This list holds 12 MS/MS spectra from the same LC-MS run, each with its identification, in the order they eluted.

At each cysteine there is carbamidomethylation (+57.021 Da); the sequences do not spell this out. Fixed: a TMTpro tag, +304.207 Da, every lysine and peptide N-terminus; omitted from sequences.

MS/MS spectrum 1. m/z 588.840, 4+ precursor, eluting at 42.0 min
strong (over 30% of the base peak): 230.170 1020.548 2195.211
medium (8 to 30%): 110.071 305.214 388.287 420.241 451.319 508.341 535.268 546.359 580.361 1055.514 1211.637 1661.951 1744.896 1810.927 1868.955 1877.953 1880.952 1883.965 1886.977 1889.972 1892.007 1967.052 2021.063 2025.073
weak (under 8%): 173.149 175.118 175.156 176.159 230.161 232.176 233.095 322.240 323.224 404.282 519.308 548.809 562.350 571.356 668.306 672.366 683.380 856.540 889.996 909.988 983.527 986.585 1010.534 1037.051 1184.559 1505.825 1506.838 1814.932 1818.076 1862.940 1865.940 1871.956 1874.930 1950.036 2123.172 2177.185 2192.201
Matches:
  DDKEDEKEK, probability 90%
Matched peaks:
m/z 451.319: y(1)
m/z 580.361: y(2)
m/z 571.356: y(4)++
m/z 1818.076: y(7)
m/z 420.241: b(1)
m/z 535.268: b(2)
m/z 548.809: b(4)++
m/z 1211.637: b(5)
m/z 562.350: y(2)-H2O
m/z 305.214: intact tag

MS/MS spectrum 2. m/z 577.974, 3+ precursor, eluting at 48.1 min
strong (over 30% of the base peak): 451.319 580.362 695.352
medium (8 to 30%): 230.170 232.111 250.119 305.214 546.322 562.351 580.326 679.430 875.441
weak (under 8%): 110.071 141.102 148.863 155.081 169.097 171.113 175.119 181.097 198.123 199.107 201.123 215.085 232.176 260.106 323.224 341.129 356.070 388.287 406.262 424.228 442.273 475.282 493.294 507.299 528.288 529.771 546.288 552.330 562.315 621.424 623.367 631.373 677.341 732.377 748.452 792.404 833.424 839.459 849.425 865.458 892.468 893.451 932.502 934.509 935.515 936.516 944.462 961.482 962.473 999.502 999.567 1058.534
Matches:
  TSSDPTCVEK, probability 99%
Matched peaks:
m/z 451.319: y(1)
m/z 580.362: y(2)
m/z 679.430: y(3)
m/z 839.459: y(4)
m/z 406.262: b(1)
m/z 493.294: b(2)
m/z 580.326: b(3)
m/z 695.352: b(4)
m/z 792.404: b(5)
m/z 893.451: b(6)
m/z 562.351: y(2)-H2O
m/z 475.282: b(2)-H2O
m/z 562.315: b(3)-H2O
m/z 677.341: b(4)-H2O
m/z 875.441: b(6)-H2O
m/z 552.330: a(3)
m/z 865.458: a(6)
m/z 171.113: internal-PT-CO
m/z 181.097: internal-PT-H2O
m/z 199.107: internal-PT
m/z 232.111: internal-CV-CO
m/z 260.106: internal-CV
m/z 305.214: intact tag

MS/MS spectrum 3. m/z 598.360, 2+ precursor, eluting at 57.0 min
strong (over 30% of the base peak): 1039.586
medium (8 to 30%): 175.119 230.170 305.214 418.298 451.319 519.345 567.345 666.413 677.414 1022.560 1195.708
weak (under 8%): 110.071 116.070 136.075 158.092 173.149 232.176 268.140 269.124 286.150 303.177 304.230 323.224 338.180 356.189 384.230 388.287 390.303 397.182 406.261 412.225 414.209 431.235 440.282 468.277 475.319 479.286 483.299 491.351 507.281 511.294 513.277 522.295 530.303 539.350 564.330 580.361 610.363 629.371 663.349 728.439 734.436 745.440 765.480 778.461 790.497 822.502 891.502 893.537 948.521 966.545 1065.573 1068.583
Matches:
  YVVVGAQR, probability 99%
Matched peaks:
m/z 175.119: y(1)
m/z 303.177: y(2)
m/z 431.235: y(4)
m/z 530.303: y(5)
m/z 629.371: y(6)
m/z 728.439: y(7)
m/z 468.277: b(1)
m/z 567.345: b(2)
m/z 666.413: b(3)
m/z 765.480: b(4)
m/z 822.502: b(5)
m/z 893.537: b(6)
m/z 158.092: y(1)-NH3
m/z 286.150: y(2)-NH3
m/z 414.209: y(4)-NH3
m/z 513.277: y(5)-NH3
m/z 440.282: a(1)
m/z 539.350: a(2)
m/z 1195.708: precursor
m/z 356.189: internal-VGAQ
m/z 136.075: immonium Y
m/z 305.214: intact tag

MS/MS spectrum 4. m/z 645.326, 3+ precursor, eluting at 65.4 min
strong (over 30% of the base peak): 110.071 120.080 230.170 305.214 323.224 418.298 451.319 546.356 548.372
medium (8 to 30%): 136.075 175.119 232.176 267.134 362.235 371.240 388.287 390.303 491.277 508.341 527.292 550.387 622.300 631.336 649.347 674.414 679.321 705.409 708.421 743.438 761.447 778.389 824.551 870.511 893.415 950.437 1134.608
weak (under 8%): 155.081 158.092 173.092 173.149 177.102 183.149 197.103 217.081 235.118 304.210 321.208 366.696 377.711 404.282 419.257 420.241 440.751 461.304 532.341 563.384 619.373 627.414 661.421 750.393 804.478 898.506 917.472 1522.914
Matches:
  DSDGVDGFEAEGK, probability 99%
Matched peaks:
m/z 451.319: y(1)
m/z 508.341: y(2)
m/z 708.421: y(4)
m/z 420.241: b(1)
m/z 622.300: b(3)
m/z 679.321: b(4)
m/z 778.389: b(5)
m/z 893.415: b(6)
m/z 950.437: b(7)
m/z 619.373: y(3)-H2O
m/z 750.393: a(5)
m/z 120.080: immonium F
m/z 305.214: intact tag

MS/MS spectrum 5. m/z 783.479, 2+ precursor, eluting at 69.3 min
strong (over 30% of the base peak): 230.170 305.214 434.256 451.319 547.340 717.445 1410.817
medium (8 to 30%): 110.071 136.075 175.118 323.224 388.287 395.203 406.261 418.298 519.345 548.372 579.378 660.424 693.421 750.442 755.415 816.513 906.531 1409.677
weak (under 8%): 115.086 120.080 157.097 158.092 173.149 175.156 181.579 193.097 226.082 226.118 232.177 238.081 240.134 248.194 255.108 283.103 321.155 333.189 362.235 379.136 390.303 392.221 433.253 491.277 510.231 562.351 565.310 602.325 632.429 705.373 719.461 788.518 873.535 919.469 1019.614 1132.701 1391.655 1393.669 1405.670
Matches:
  EIIGVGNQK, probability 99%
Matched peaks:
m/z 451.319: y(1)
m/z 579.378: y(2)
m/z 693.421: y(3)
m/z 750.442: y(4)
m/z 906.531: y(6)
m/z 1019.614: y(7)
m/z 1132.701: y(8)
m/z 434.256: b(1)
m/z 547.340: b(2)
m/z 660.424: b(3)
m/z 717.445: b(4)
m/z 816.513: b(5)
m/z 873.535: b(6)
m/z 562.351: y(2)-NH3
m/z 406.261: a(1)
m/z 519.345: a(2)
m/z 632.429: a(3)
m/z 788.518: a(5)
m/z 157.097: internal-GV
m/z 305.214: intact tag

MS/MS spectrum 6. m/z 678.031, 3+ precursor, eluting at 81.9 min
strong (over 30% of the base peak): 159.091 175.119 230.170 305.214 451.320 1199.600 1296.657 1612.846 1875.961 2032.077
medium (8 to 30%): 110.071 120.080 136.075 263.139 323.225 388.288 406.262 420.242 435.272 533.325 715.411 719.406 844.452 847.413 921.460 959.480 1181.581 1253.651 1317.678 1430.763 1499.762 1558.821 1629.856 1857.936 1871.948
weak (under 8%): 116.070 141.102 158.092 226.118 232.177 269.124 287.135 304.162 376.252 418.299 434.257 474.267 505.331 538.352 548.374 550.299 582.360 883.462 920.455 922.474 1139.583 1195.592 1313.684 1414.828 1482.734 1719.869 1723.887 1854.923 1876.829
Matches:
  DIWPTRDEIQAVER, probability 99%
Matched peaks:
m/z 175.119: y(1)
m/z 304.162: y(2)
m/z 474.267: y(4)
m/z 715.411: y(6)
m/z 844.452: y(7)
m/z 959.480: y(8)
m/z 1313.684: y(11)
m/z 1499.762: y(12)
m/z 1612.846: y(13)
m/z 420.242: b(1)
m/z 533.325: b(2)
m/z 719.406: b(3)
m/z 1317.678: b(8)
m/z 1430.763: b(9)
m/z 1558.821: b(10)
m/z 1629.856: b(11)
m/z 158.092: y(1)-NH3
m/z 287.135: y(2)-NH3
m/z 1199.600: y(10)-NH3
m/z 1296.657: y(11)-NH3
m/z 1482.734: y(12)-NH3
m/z 505.331: a(2)
m/z 2032.077: precursor
m/z 159.091: immonium W
m/z 305.214: intact tag

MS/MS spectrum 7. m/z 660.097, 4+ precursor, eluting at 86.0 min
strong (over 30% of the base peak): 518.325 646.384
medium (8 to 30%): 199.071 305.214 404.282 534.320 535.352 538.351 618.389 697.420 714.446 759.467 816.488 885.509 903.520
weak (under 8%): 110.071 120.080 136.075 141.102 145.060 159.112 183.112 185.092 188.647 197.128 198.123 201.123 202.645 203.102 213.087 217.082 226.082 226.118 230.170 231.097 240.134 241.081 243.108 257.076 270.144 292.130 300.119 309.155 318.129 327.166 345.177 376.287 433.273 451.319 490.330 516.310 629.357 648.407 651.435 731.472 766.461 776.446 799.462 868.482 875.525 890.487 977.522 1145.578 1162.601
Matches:
  QTIENSQGAYQEAFDISK, probability 90%
Matched peaks:
m/z 451.319: y(1)
m/z 538.351: y(2)
m/z 651.435: y(3)
m/z 766.461: y(4)
m/z 433.273: b(1)
m/z 534.320: b(2)
m/z 776.446: b(4)
m/z 890.487: b(5)
m/z 977.522: b(6)
m/z 1162.601: b(8)
m/z 516.310: b(2)-H2O
m/z 1145.578: b(8)-NH3
m/z 120.080: immonium F
m/z 136.075: immonium Y
m/z 305.214: intact tag

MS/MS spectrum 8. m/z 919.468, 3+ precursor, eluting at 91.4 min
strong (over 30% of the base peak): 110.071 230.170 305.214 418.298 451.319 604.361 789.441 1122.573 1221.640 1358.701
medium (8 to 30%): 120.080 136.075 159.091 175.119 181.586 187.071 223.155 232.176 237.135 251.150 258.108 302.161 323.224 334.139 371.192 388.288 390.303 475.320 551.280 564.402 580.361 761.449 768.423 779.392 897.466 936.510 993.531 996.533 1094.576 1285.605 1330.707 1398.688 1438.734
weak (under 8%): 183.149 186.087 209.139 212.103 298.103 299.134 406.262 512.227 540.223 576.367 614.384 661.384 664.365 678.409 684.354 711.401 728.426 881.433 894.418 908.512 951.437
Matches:
  LGEGQFGEVHLCEVEGMEK, probability 99%
Matched peaks:
m/z 451.319: y(1)
m/z 580.361: y(2)
m/z 711.401: y(3)
m/z 768.423: y(4)
m/z 897.466: y(5)
m/z 996.533: y(6)
m/z 1285.605: y(8)
m/z 1398.688: y(9)
m/z 418.298: b(1)
m/z 475.320: b(2)
m/z 604.361: b(3)
m/z 661.384: b(4)
m/z 789.441: b(5)
m/z 936.510: b(6)
m/z 993.531: b(7)
m/z 1122.573: b(8)
m/z 1221.640: b(9)
m/z 1358.701: b(10)
m/z 390.303: a(1)
m/z 576.367: a(3)
m/z 761.449: a(5)
m/z 908.512: a(6)
m/z 1094.576: a(8)
m/z 1330.707: a(10)
m/z 186.087: internal-GQ
m/z 187.071: internal-GE
m/z 209.139: internal-VH-CO
m/z 223.155: internal-HL-CO
m/z 237.135: internal-VH
m/z 251.150: internal-HL
m/z 334.139: internal-FGE
m/z 540.223: internal-HLCE
m/z 110.071: immonium H
m/z 120.080: immonium F
m/z 305.214: intact tag

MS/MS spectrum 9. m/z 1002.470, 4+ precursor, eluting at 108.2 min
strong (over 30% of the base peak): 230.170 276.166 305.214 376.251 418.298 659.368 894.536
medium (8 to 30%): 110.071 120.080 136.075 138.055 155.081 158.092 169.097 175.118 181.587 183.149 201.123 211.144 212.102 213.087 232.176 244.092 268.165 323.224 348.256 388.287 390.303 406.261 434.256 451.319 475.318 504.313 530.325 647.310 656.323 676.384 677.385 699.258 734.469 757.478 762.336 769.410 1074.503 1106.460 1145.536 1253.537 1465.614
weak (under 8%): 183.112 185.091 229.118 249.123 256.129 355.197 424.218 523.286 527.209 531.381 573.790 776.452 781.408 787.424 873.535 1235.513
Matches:
  APGEQDGDALPLGSSVDILATDDPDFTQDDQQDTR, probability 90%
Matched peaks:
m/z 175.118: y(1)
m/z 276.166: y(2)
m/z 647.310: y(5)
m/z 762.336: y(6)
m/z 1106.460: y(9)
m/z 1253.537: y(10)
m/z 1465.614: y(12)
m/z 376.251: b(1)
m/z 530.325: b(3)
m/z 659.368: b(4)
m/z 787.424: b(5)
m/z 1074.503: b(8)
m/z 1145.536: b(9)
m/z 158.092: y(1)-NH3
m/z 769.410: b(5)-H2O
m/z 348.256: a(1)
m/z 244.092: internal-GDA
m/z 268.165: internal-PLG
m/z 355.197: internal-PLGS
m/z 527.209: internal-PGEQD
m/z 120.080: immonium F
m/z 305.214: intact tag

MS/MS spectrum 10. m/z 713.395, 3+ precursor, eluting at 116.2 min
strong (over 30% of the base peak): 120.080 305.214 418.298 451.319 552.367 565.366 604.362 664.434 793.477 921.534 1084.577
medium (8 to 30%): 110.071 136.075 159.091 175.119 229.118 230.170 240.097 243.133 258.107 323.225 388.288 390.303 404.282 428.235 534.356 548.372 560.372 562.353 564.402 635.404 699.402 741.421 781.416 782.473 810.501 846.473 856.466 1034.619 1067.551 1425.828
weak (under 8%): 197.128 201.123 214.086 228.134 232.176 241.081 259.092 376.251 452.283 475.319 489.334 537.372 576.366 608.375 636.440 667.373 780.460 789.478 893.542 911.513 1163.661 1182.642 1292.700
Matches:
  LFVEQLEEFM[Oxidation]TK, probability 99%
Matched peaks:
m/z 451.319: y(1)
m/z 552.367: y(2)
m/z 699.402: y(3)
m/z 846.473: y(4)
m/z 418.298: b(1)
m/z 565.366: b(2)
m/z 664.434: b(3)
m/z 793.477: b(4)
m/z 921.534: b(5)
m/z 1034.619: b(6)
m/z 1163.661: b(7)
m/z 1292.700: b(8)
m/z 534.356: y(2)-H2O
m/z 635.404: y(3)-CH4SO
m/z 782.473: y(4)-CH4SO
m/z 911.513: y(5)-CH4SO
m/z 390.303: a(1)
m/z 537.372: a(2)
m/z 636.440: a(3)
m/z 893.542: a(5)
m/z 201.123: internal-VE-CO
m/z 229.118: internal-VE
m/z 240.097: internal-EQ-H2O
m/z 241.081: internal-EE-H2O
m/z 243.133: internal-LE
m/z 258.107: internal-EQ
m/z 259.092: internal-EE
m/z 120.080: immonium F
m/z 305.214: intact tag

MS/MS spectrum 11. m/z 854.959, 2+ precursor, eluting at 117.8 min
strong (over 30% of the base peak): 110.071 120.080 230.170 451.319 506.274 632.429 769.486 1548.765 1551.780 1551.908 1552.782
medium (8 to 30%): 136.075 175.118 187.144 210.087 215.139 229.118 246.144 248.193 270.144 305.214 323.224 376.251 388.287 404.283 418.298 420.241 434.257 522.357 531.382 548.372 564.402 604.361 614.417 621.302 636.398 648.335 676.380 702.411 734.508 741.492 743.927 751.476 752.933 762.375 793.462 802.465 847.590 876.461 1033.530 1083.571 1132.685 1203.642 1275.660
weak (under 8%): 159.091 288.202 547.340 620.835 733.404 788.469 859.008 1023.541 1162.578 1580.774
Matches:
  ELEGLLEDMSIR, probability 90%
Matched peaks:
m/z 175.118: y(1)
m/z 288.202: y(2)
m/z 506.274: y(4)
m/z 621.302: y(5)
m/z 1033.530: y(9)
m/z 1162.578: y(10)
m/z 1275.660: y(11)
m/z 434.257: b(1)
m/z 547.340: b(2)
m/z 676.380: b(3)
m/z 733.404: b(4)
m/z 1203.642: b(8)
m/z 305.214: intact tag

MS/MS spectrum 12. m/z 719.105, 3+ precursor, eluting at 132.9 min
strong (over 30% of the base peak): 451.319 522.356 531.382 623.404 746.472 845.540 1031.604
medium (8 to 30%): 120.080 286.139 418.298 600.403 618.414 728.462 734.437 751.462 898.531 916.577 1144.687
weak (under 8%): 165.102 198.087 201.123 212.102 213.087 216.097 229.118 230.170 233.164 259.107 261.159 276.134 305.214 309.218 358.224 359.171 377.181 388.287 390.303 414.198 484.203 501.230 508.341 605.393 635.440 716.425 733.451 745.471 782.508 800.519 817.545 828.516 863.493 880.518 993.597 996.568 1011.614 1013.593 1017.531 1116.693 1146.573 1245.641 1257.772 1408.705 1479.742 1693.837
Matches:
  LLSQVADILFQTAK, probability 99%
Matched peaks:
m/z 451.319: y(1)
m/z 522.356: y(2)
m/z 623.404: y(3)
m/z 751.462: y(4)
m/z 898.531: y(5)
m/z 1011.614: y(6)
m/z 418.298: b(1)
m/z 531.382: b(2)
m/z 618.414: b(3)
m/z 746.472: b(4)
m/z 845.540: b(5)
m/z 916.577: b(6)
m/z 1031.604: b(7)
m/z 1144.687: b(8)
m/z 1257.772: b(9)
m/z 605.393: y(3)-H2O
m/z 733.451: y(4)-H2O
m/z 734.437: y(4)-NH3
m/z 880.518: y(5)-H2O
m/z 993.597: y(6)-H2O
m/z 600.403: b(3)-H2O
m/z 728.462: b(4)-H2O
m/z 828.516: b(5)-NH3
m/z 1013.593: b(7)-H2O
m/z 390.303: a(1)
m/z 817.545: a(5)
m/z 1116.693: a(8)
m/z 198.087: internal-SQ-H2O
m/z 201.123: internal-LS
m/z 216.097: internal-SQ
m/z 229.118: internal-DI
m/z 233.164: internal-LF-CO
m/z 261.159: internal-LF
m/z 276.134: internal-FQ
m/z 286.139: internal-VAD
m/z 359.171: internal-FQT-H2O
m/z 377.181: internal-FQT
m/z 414.198: internal-QVAD
m/z 120.080: immonium F
m/z 305.214: intact tag
Further peaks fit a co-eluting peptide: AEFEVHEVYAVDVLVSSGEGK, charge 4, m/z 718.89; its peaks: y(2) 508.341, b(6) 1017.531, b(7) 1146.573, b(8) 1245.641, b(9) 1408.705, b(10) 1479.742, b(12) 1693.837

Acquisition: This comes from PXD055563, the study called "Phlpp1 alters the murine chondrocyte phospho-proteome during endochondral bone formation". The sample was sourced from Mus musculus. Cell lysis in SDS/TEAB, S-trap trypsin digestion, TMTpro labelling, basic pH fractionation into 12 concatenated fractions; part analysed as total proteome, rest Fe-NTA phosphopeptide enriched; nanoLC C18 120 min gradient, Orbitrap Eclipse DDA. The digestion used trypsin.